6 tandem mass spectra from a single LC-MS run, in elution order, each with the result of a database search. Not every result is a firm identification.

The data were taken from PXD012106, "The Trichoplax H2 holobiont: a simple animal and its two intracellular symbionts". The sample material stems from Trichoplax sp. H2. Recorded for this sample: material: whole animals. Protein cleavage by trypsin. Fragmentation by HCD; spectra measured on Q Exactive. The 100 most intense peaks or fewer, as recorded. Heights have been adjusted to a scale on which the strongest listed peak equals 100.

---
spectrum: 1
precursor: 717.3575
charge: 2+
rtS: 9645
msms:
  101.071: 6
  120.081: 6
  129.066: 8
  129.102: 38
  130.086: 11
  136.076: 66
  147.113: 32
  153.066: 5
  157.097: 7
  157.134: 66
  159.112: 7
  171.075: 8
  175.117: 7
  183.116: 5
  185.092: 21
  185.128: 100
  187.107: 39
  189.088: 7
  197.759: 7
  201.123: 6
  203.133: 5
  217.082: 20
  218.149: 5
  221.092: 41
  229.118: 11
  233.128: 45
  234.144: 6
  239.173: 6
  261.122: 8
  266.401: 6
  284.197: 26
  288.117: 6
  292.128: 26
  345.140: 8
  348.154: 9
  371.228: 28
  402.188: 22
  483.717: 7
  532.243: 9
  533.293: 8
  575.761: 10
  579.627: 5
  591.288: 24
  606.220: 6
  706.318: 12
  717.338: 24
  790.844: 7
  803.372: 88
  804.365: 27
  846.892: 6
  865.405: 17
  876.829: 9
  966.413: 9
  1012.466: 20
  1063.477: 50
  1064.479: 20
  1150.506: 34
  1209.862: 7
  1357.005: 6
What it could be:
  ALVSPYPN[Deamidated]GC[Carbamidomethyl]NIK 99%
PTMs: deamidation on N8 and carbamidomethylation on C10 | Calculated mass: 1432.7021 Da | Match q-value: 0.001 | From protein: Lipoxygenase domain-containing protein (TRIADDRAFT_50085, B3RT70)
Labelled peaks:
* 147.113 = y1
* 591.288 = y5
* 706.318 = y6
* 803.372 = y7
* 402.188 = y7(2+)
* 483.717 = y8(2+)
* 1063.477 = y9
* 532.243 = y9(2+)
* 1150.506 = y10
* 575.761 = y10(2+)
* 185.128 = b2
* 284.197 = b3
* 371.228 = b4
* 129.102 = y1-H2O
* 130.086 = y1-NH3
* 157.134 = a2
* 157.097 = internal SP-CO
* 159.112 = internal VS-CO
* 185.092 = internal SP
* 187.107 = internal VS
* 233.128 = internal PY-CO
* 261.122 = internal PY
* 348.154 = internal SPY
* 136.076 = imm Y
* 1064.479 = y9+i

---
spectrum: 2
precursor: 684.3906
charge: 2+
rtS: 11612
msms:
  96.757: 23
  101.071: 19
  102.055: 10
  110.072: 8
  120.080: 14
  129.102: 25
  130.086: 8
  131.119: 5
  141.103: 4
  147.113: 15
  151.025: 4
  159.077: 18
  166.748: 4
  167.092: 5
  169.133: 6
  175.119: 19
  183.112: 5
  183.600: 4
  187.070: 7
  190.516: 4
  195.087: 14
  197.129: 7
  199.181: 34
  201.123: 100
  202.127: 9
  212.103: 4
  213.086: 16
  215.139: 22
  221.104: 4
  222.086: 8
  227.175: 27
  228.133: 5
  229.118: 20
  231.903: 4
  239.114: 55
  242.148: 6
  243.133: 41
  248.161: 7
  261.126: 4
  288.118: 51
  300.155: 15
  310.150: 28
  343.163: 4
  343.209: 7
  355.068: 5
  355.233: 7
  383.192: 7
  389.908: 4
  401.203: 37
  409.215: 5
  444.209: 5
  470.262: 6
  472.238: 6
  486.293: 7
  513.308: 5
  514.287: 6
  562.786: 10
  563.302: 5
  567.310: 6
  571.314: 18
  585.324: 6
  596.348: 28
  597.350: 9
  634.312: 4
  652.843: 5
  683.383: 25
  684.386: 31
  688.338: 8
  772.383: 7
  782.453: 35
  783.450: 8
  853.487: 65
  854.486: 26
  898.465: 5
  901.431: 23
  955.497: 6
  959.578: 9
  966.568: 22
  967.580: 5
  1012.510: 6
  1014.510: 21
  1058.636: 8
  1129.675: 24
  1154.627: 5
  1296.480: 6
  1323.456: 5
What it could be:
  TGELLAVSPGVAPR with an M+1 precursor 99%
PTMs: none | Calculated mass: 1365.7616 Da | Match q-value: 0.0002 | From protein: Chitin-binding type-4 domain-containing protein (TRIADDRAFT_58259, B3S1A9)
Labelled peaks:
* 175.119 = y1
* 343.209 = y3
* 596.348 = y6
* 782.453 = y8
* 853.487 = y9
* 966.568 = y10
* 159.077 = b2
* 288.118 = b3
* 401.203 = b4
* 514.287 = b5
* 585.324 = b6
* 383.192 = b4-H2O
* 567.310 = b6-H2O
* 486.293 = a5
* 228.133 = internal GVA
* 300.155 = internal GEL
* 102.055 = imm E
* 597.350 = y6+i
* 783.450 = y8+i
* 854.486 = y9+i
* 967.580 = y10+i

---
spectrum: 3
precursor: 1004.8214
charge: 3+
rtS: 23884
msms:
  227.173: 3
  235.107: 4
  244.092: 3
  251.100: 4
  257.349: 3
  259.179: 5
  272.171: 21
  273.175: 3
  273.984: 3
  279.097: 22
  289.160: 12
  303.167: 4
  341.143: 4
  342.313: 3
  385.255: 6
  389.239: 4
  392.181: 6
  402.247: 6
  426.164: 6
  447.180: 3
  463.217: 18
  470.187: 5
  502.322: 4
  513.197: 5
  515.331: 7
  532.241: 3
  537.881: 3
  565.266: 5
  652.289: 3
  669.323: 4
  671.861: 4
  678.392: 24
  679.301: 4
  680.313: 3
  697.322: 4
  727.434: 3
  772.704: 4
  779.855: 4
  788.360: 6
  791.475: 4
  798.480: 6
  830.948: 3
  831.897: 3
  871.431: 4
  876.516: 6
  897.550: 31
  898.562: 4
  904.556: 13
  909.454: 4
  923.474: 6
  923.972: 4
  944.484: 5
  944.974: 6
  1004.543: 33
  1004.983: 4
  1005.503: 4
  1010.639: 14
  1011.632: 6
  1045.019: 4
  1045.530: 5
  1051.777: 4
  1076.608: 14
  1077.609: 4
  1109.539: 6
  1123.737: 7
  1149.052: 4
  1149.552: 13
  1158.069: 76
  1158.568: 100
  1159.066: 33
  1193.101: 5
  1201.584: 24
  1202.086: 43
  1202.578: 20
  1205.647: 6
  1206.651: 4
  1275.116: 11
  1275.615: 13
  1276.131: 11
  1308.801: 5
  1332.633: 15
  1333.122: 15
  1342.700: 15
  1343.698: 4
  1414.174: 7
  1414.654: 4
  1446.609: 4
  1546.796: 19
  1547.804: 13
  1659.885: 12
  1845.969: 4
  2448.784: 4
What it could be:
  ALYDFSPENEGELGFHEGDLIYLINR with an M+1 precursor 99%
PTMs: none | Calculated mass: 3010.4349 Da | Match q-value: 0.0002 | From protein: Endophilin-A (TRIADDRAFT_22026, B3RRQ8)
Labelled peaks:
* 289.160 = y2
* 402.247 = y3
* 515.331 = y4
* 678.392 = y5
* 791.475 = y6
* 904.556 = y7
* 1076.608 = y9
* 1205.647 = y10
* 1342.700 = y11
* 671.861 = y11(2+)
* 1546.796 = y13
* 1659.885 = y14
* 1845.969 = y16
* 923.474 = y16(2+)
* 1045.019 = y18(2+)
* 1109.539 = y19(2+)
* 1158.069 = y20(2+)
* 1201.584 = y21(2+)
* 1275.116 = y22(2+)
* 1332.633 = y23(2+)
* 1414.174 = y24(2+)
* 463.217 = b4
* 697.322 = b6
* 1149.052 = y20-H2O(2+)
* 1149.552 = y20-NH3(2+)
* 679.301 = b6-H2O
* 669.323 = a6
* 227.173 = internal LI
* 235.107 = internal FS
* 244.092 = internal EN
* 251.100 = internal YD-CO
* 279.097 = internal YD
* 341.143 = internal PEN
* 392.181 = internal LYD
* 426.164 = internal YDF
* 470.187 = internal PENE
* 513.197 = internal YDFS
* 923.972 = y16(2+)+i
* 1045.530 = y18(2+)+i
* 1077.609 = y9+i
* 1158.568 = y20(2+)+i
* 1159.066 = y20(2+)+2i
* 1202.086 = y21(2+)+i
* 1202.578 = y21(2+)+2i
* 1206.651 = y10+i
* 1275.615 = y22(2+)+i
* 1343.698 = y11+i
* 1547.804 = y13+i

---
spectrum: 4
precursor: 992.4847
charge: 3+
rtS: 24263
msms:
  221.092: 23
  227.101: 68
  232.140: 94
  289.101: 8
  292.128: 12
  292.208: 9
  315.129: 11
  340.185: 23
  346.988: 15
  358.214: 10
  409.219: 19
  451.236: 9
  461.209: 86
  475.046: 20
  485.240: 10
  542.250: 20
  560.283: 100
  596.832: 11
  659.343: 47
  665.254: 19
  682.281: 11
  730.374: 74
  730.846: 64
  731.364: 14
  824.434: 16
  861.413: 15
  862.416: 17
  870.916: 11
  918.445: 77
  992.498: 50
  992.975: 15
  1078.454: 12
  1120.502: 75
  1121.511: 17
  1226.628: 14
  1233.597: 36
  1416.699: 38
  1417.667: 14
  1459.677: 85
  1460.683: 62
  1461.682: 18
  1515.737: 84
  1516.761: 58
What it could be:
  GYAENFIQAIHTAVPELSDGMAVVGGDGR with an M+1 precursor 98%
PTMs: none | Calculated mass: 2973.4291 Da | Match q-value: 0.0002 | From protein: phosphoglucomutase (alpha-D-glucose-1,6-bisphosphate-dependent) (TRIADDRAFT_29275, B3S4S6)
Labelled peaks:
* 232.140 = y2
* 461.209 = y5
* 560.283 = y6
* 659.343 = y7
* 730.374 = y8
* 861.413 = y9
* 918.445 = y10
* 1120.502 = y12
* 1233.597 = y13
* 1459.677 = y15
* 221.092 = b2
* 292.128 = b3
* 682.281 = b6
* 1416.699 = b13
* 1515.737 = b14
* 665.254 = b6-NH3
* 862.416 = b16-H2O(2+)
* 227.101 = internal PE
* 315.129 = internal AEN
* 340.185 = internal PEL
* 409.219 = internal HTAV
* 1121.511 = y12+i
* 1460.683 = y15+i
* 1461.682 = y15+2i

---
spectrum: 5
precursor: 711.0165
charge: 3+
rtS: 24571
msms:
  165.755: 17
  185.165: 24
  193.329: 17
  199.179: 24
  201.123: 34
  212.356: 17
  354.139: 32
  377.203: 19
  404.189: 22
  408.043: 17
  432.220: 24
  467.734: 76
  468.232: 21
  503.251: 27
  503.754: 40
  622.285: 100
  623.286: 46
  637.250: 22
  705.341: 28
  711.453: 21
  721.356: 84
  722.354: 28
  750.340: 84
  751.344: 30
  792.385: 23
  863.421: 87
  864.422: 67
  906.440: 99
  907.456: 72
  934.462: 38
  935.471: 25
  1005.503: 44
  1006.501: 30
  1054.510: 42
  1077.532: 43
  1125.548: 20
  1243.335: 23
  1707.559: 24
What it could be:
  DTHPADLLAAAFNAVMNETK with an M+2 precursor 99%
PTMs: none | Calculated mass: 2128.0259 Da | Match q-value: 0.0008 | From protein: Uncharacterized protein (TRIADDRAFT_37427, B3RT97)
Labelled peaks:
* 377.203 = y3
* 622.285 = y5
* 721.356 = y6
* 792.385 = y7
* 906.440 = y8
* 354.139 = b3
* 637.250 = b6
* 750.340 = b7
* 863.421 = b8
* 432.220 = b8(2+)
* 934.462 = b9
* 467.734 = b9(2+)
* 1005.503 = b10
* 503.251 = b10(2+)
* 404.189 = internal AAFN
* 468.232 = b9(2+)+i
* 503.754 = b10(2+)+i
* 623.286 = y5+i
* 722.354 = y6+i
* 751.344 = b7+i
* 864.422 = b8+i
* 935.471 = b9+i
* 1006.501 = b10+i

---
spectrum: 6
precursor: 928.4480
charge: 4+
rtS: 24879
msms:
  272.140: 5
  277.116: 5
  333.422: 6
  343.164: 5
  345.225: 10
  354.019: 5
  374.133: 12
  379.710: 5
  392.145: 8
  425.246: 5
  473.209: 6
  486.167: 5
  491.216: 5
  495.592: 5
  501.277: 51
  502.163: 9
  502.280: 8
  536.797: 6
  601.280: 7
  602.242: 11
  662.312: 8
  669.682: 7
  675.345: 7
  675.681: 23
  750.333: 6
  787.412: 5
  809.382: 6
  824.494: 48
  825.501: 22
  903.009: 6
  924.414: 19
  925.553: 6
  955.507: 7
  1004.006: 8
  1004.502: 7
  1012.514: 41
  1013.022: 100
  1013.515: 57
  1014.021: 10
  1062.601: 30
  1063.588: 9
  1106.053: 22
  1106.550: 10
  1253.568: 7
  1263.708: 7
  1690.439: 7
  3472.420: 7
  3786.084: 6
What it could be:
  EFDVEFFELN[Deamidated]DLWPEC[Carbamidomethyl]DFITVHTPLIPQTR with an M+2 precursor 55%
  EFDVEFFELNDLWPEC[Carbamidomethyl]DFITVHTPLIPQTR with an M+3 precursor 30%
A deamidated peptide is hard to tell from a heavier isotope of the unmodified one.
From protein: D-3-phosphoglycerate dehydrogenase (TRIADDRAFT_37449, B3RTC6)
Labelled peaks, taking the likeliest candidate:
* 501.277 = y4
* 824.494 = y7
* 925.553 = y8
* 1062.601 = y9
* 1012.514 = y17(2+)
* 675.345 = y17(3+)
* 277.116 = b2
* 392.145 = b3
* 491.216 = b4
* 1004.006 = y17-NH3(2+)
* 374.133 = b3-H2O
* 602.242 = b5-H2O
* 502.280 = y4+i
* 675.681 = y17(3+)+i
* 825.501 = y7+i
* 1004.502 = y17-NH3(2+)+i
* 1013.022 = y17(2+)+i
* 1013.515 = y17(2+)+2i
* 1014.021 = y17(2+)+3i